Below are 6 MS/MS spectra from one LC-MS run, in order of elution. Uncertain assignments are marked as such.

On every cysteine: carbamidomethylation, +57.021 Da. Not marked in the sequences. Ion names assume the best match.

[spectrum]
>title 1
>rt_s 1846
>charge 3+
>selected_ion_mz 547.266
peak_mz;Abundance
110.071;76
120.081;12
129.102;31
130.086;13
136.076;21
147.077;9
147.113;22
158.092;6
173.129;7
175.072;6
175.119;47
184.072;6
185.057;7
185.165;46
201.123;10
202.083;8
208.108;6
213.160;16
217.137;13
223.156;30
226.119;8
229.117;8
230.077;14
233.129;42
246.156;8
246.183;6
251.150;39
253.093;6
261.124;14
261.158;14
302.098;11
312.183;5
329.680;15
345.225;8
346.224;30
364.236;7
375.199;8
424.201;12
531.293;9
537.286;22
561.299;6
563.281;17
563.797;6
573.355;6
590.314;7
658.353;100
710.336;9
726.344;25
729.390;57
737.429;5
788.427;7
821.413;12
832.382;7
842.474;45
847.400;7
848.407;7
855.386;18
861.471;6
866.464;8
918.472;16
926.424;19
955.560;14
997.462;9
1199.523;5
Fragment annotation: {"y1": 175.119, "y5": 563.281, "y6": 726.344, "y7": 855.386, "y8": 926.424, "y9": 997.462, "y11": 1199.523, "b2": 213.160, "y1-NH3": 158.092, "a2": 185.165, "imm H": 110.071, "imm Y": 136.076}
ID: IVLDSDAAEYGGHHR
Estimated confidence: 0.99
Monoisotopic mass: 1638.7750 Da
Protein match: 1,4-alpha-glucan-branching enzyme (GBE1, A0A5F9C8G2)
Residues: 660-674
Order not fixed by the main ion series: I1-V2, L3-D4, S5-D6, G11-H14
Probably mixed in: SSPYPTDVAR/2 at m/z 546.77, with b2 175.072, y2 246.156, y3 345.225, y5 561.299, y6 658.353, y7 821.413, y8 918.472

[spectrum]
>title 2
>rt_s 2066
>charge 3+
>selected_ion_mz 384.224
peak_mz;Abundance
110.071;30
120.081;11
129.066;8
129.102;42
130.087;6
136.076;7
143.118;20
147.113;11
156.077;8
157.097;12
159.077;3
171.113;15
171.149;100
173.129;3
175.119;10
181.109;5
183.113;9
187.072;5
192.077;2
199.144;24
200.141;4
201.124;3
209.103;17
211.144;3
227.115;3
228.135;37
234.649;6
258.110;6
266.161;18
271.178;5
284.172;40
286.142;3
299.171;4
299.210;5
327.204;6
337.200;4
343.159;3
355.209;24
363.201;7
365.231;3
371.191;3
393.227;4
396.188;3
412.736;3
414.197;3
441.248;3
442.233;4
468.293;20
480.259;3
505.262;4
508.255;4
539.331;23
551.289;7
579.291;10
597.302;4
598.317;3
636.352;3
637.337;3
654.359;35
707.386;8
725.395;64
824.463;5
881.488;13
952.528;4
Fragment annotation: {"y1": 175.119, "y6": 725.395, "y6²⁺": 363.201, "y7": 824.463, "y7²⁺": 412.736, "y8": 881.488, "y8²⁺": 441.248, "b4": 327.204, "y6-H2O": 707.386, "b10-NH3²⁺": 480.259}
ID: IVGGVPAPERR
Estimated confidence: 0.65
Also possible: IVGGVAPPERR [0.10]
The peaks leave doubt about the order of one residue pair.

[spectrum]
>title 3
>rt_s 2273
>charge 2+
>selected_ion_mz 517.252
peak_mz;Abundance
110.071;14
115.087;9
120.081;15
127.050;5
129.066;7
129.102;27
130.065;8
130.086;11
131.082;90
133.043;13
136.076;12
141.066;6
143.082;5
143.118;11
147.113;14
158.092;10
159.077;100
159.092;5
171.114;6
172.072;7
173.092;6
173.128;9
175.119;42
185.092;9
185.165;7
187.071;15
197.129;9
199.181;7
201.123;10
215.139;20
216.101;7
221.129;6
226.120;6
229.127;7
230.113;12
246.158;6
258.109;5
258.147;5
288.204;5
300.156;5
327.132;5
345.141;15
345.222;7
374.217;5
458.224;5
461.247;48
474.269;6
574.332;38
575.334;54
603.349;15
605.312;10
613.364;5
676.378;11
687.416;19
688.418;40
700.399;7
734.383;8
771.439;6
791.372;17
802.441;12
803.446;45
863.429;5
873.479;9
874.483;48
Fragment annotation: {"y1": 175.119, "y2": 288.204, "y3": 345.222, "y4": 474.269, "y5": 605.312, "y7": 791.372, "b3": 300.156, "y1-NH3": 158.092, "y4-NH3²⁺": 229.127, "a2": 215.139}
ID: EIGEMEGIR
Estimated confidence: 0.90
Monoisotopic mass: 1032.4910 Da
Protein match: CAP-Gly domain containing linker protein 2 (CLIP2, G1TE60)
Residues: 653-661
Order not fixed by the main ion series: E1-I2
Probably mixed in: SAADLISQAR/2 at m/z 516.28, with b2 159.077, b3 230.113, y2 246.158, b4 345.141, y3 374.217, b5 458.224, y4 461.247, y5 574.332, y6 687.416, y7 802.441, y8 873.479

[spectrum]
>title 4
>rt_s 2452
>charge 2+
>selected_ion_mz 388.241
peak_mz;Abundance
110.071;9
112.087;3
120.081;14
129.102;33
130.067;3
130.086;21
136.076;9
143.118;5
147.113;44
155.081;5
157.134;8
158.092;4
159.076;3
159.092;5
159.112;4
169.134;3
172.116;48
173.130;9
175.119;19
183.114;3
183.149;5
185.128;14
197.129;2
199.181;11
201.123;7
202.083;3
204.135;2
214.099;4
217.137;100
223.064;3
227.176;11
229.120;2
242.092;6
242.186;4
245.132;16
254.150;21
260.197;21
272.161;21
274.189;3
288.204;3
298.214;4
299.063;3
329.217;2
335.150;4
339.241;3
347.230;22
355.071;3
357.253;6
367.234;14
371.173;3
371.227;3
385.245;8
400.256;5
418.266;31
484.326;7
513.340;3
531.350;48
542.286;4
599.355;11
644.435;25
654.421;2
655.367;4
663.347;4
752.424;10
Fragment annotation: {"y1": 147.113, "y2": 260.197, "y3": 347.230, "y4": 418.266, "y5": 531.350, "y6": 644.435, "b2": 245.132, "y1-H2O": 129.102, "y1-NH3": 130.086, "y2-H2O": 242.186, "y3-H2O": 329.217, "y4-H2O": 400.256, "y4-NH3²⁺": 201.123, "y5-H2O": 513.340, "a2": 217.137, "internal IA-CO": 157.134, "internal AS": 159.076, "internal IA": 185.128, "internal LI-CO": 199.181, "internal LI": 227.176, "internal IAS-H2O": 254.150, "internal IAS": 272.161, "internal LIA": 298.214, "internal LIAS": 385.245}
ID: MLIASIK
Estimated confidence: 0.99
Monoisotopic mass: 774.4673 Da
Protein match: Inositol monophosphatase 1 (IMPA1, G1T7L5)
Residues: 214-220
Order not fixed by the main ion series: none

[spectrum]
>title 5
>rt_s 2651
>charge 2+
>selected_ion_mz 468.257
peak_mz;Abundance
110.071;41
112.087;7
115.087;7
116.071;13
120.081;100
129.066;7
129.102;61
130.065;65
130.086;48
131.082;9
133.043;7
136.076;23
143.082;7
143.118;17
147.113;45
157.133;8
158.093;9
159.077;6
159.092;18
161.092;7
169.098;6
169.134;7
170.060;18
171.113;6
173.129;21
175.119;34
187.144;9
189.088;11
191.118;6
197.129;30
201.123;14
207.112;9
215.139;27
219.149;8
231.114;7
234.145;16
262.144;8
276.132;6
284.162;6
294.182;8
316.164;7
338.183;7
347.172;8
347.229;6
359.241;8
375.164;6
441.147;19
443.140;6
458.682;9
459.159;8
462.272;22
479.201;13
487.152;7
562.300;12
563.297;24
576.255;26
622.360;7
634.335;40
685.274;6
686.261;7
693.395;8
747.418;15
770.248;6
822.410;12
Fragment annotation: {"y1": 175.119, "y5": 563.297, "y6": 634.335, "y7": 747.418, "b2": 189.088, "y1-NH3": 158.093, "b3-H2O": 284.162, "a2": 161.092, "imm R-NH3": 112.087}
ID: STIASLMGR
Estimated confidence: 0.90
Monoisotopic mass: 934.4906 Da
Protein match: Dystonin (DST, G1T6S4)
Residues: 903-911
Order not fixed by the main ion series: S1-T2, S5-G8

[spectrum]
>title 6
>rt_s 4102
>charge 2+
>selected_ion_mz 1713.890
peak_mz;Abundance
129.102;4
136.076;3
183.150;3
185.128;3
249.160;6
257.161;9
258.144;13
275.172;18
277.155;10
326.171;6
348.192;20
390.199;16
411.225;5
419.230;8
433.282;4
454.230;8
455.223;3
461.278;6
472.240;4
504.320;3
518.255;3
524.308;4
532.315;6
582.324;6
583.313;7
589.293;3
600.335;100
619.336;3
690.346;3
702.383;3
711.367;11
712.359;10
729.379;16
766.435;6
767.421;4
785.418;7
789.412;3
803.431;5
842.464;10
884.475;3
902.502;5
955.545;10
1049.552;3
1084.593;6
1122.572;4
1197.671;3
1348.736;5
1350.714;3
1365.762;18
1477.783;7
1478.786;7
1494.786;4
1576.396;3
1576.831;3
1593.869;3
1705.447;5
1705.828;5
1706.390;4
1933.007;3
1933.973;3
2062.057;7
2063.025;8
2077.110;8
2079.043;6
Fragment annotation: {"y2": 275.172, "y3": 390.199, "y5": 600.335, "y6": 729.379, "y7": 842.464, "y8": 955.545, "y9": 1084.593, "y10": 1197.671, "y12": 1365.762, "y13": 1494.786, "y14": 1593.869, "y18": 2077.110, "b2": 277.155, "b3": 348.192, "b4": 461.278, "b5": 532.315, "b6": 619.336, "b10": 1049.552, "b18": 1933.007, "b29²⁺": 1576.831, "y1-H2O": 129.102, "y2-H2O": 257.161, "y2-NH3": 258.144, "y5-H2O": 582.324, "y5-NH3": 583.313, "y6-H2O": 711.367, "y6-NH3": 712.359, "y12-NH3": 1348.736, "y13-NH3": 1477.783, "b7-H2O": 702.383, "b8-H2O": 803.431, "b9-H2O": 902.502, "a2": 249.160, "a4": 433.282, "a5": 504.320, "internal IA": 185.128, "internal VEP": 326.171, "internal EPAL": 411.225, "internal PIDQ": 454.230, "internal PALEL": 524.308, "imm Y": 136.076, "y13-NH3 M+1": 1478.786}
ID: YIAIASTTVETAEPEKEVEPALELLEPIDQK
Estimated confidence: 0.99
Monoisotopic mass: 3425.7705 Da
Protein match: Rab GDP dissociation inhibitor (GDI1, B7NZQ6)
Residues: 349-379
Order not fixed by the main ion series: Y1-I2, T7-E10, T11-E13, P14-E17, P20-A21, P27-I28, Q30-K31

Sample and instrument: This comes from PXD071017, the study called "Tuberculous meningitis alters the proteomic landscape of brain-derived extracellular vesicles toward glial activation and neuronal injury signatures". Origin (species): Oryctolagus cuniculus. Brain tissue EVs isolated by differential centrifugation and size exclusion chromatography; SDS solubilization, trypsin/LysC digestion, C18 desalting; nanoLC-MS/MS on Orbitrap Exploris 240, 110 min gradient, label-free. Proteins were digested with trypsin. The experiment used Orbitrap Exploris 240 as its mass spectrometer.